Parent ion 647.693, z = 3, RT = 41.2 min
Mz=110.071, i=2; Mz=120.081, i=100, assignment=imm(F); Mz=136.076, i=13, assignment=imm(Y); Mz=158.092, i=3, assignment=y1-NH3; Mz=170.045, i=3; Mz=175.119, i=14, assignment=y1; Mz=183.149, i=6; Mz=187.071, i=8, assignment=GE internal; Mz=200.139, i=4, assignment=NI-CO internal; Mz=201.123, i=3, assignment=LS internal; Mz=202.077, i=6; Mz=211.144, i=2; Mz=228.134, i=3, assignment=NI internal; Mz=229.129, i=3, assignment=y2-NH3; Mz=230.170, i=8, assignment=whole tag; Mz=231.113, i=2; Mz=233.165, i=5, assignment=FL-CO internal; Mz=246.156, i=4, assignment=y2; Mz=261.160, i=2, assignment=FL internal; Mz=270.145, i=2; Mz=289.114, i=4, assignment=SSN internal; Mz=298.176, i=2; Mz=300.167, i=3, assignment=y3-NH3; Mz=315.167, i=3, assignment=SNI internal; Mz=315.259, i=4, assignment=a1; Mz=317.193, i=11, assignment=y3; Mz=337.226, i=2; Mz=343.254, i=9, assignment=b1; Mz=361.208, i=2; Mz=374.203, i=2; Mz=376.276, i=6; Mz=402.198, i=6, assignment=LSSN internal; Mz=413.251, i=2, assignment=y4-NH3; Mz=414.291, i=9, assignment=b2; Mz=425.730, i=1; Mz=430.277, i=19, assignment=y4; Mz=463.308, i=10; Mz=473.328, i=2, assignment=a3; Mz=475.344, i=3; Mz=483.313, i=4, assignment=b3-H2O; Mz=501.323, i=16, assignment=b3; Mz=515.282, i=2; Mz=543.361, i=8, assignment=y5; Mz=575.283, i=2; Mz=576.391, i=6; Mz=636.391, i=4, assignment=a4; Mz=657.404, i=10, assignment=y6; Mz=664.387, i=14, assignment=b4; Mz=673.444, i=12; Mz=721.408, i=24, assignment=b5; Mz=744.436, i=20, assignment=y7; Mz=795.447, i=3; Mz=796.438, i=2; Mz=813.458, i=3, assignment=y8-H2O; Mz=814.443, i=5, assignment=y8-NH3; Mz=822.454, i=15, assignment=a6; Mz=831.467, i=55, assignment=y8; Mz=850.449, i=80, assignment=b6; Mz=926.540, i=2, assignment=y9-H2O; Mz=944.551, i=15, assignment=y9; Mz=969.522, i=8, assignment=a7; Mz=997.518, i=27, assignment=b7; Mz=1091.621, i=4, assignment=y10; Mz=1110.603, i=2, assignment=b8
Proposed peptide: (tmt)-IASYGEFLSSNIIAAR (secure)
Modifications: a TMT 6/10/11-plex tag on the N-terminus
Molecular formula: C85[13C]4H142N21[15N]O26
Monoisotopic mass: 1940.0570 Da
Share of listed intensity explained: 88%
Bond coverage: 15 of 15
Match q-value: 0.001
Stretches of unproven order: none

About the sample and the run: The sample material stems from Chryseobacterium sp. P567. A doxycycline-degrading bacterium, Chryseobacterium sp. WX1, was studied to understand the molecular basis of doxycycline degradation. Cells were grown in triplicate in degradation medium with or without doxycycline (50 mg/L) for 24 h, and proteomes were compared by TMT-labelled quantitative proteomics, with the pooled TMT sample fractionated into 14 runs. Sample conditions: strain: WX1; material: cells; time: 24 h; medium: doxycycline degradation medium. Proteins were subjected to digestion with trypsin. Instrument: Orbitrap Exploris 480 (fragmentation by HCD).